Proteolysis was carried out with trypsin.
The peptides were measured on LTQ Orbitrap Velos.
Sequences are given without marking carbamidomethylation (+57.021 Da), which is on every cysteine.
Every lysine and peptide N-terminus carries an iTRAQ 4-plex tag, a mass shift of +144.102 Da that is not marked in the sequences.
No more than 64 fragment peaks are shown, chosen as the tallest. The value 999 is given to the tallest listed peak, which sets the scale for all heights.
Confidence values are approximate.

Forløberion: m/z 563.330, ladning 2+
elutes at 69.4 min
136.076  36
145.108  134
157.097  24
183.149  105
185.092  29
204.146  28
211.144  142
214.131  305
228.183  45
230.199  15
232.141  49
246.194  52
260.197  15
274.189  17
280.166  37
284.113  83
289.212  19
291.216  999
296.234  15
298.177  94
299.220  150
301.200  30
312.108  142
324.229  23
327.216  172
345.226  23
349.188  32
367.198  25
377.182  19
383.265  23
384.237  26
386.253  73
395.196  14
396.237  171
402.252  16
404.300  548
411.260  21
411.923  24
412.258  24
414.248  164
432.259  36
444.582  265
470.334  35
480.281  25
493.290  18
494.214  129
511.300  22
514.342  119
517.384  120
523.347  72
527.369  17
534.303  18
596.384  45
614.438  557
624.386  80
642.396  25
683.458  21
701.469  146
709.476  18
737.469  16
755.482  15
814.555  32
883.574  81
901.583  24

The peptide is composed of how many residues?
The peptide is 7 residues long.

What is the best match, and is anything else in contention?
S(ph)LSPLIK - 99%

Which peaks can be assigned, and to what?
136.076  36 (none)
145.108  134 (tag ion)
157.097  24 (int. SP-CO)
183.149  105 (int. PL-CO)
185.092  29 (int. SP)
204.146  28 (none)
211.144  142 (int. PL)
214.131  305 (none)
228.183  45 (none)
230.199  15 (none)
232.141  49 (none)
246.194  52 (none)
260.197  15 (none)
274.189  17 (y1-NH3)
280.166  37 (int. LSP-H2O)
284.113  83 (a1)
289.212  19 (none)
291.216  999 (y1)
296.234  15 (none)
298.177  94 (int. LSP)
299.220  150 (none)
301.200  30 (none)
312.108  142 (b1)
324.229  23 (int. PLI)
327.216  172 (b2-H3PO4)
345.226  23 (none)
349.188  32 (none)
367.198  25 (none)
377.182  19 (none)
383.265  23 (none)
384.237  26 (none)
386.253  73 (none)
395.196  14 (none)
396.237  171 (none)
402.252  16 (none)
404.300  548 (y2)
411.260  21 (int. LSPL)
411.923  24 (none)
412.258  24 (none)
414.248  164 (b3-H3PO4)
432.259  36 (none)
444.582  265 (none)
470.334  35 (none)
480.281  25 (none)
493.290  18 (none)
494.214  129 (b3-H2O)
511.300  22 (b4-H3PO4)
514.342  119 (p-H3PO4²⁺)
517.384  120 (y3)
523.347  72 (none)
527.369  17 (none)
534.303  18 (none)
596.384  45 (none)
614.438  557 (y4)
624.386  80 (b5-H3PO4)
642.396  25 (none)
683.458  21 (y5-H2O)
701.469  146 (y5)
709.476  18 (none)
737.469  16 (b6-H3PO4)
755.482  15 (none)
814.555  32 (y6)
883.574  81 (none)
901.583  24 (none)

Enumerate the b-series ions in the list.
b1.

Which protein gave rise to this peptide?
HAUS augmin-like complex subunit 6 (HAUS6, Q7Z4H7), residues 906 to 912.

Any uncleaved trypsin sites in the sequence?
No missed cleavages.